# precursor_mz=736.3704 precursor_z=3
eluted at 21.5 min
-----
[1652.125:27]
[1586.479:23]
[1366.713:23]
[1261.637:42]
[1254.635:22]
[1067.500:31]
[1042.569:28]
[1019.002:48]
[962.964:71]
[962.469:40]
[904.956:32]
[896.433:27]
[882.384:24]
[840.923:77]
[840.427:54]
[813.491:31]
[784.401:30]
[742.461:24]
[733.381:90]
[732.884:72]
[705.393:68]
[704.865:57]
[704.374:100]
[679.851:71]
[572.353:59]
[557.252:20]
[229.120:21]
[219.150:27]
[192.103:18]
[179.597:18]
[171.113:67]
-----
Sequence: AVLDEGGTGPGPNGGDAAVATRPK 90%
PTMs: none; Elemental formula: C92H151N29O34; Precursor mass error: -3.8 ppm; Explained intensity: 63%; Bond coverage: 10 of 23; Observed mass: 2206.089 Da; Order taken from the database: A1-V2, G6-T8, P10-N13, G14-D16, A18-V19, A20-K24
Peak identities: 704.374 [y15++] | 733.381 [y16++ isotope] | 840.923 [y19++ isotope] | 732.884 [y16++] | 962.964 [y21++ isotope] | 171.113 [b2] | 572.353 [y5] | 840.427 [y19++] | 1019.002 [y22++] | 962.469 [y21++] | 904.956 [y20++] | 813.491 [y8] | 1042.569 [y11] | 896.433 [y20-NH3++] | 742.461 [y7] | 229.120 [int(LD)]

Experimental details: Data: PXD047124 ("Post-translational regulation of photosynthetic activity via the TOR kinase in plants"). The material is from Nicotiana benthamiana. The sample was digested using trypsin. Spectra were recorded on Q Exactive using HCD fragmentation.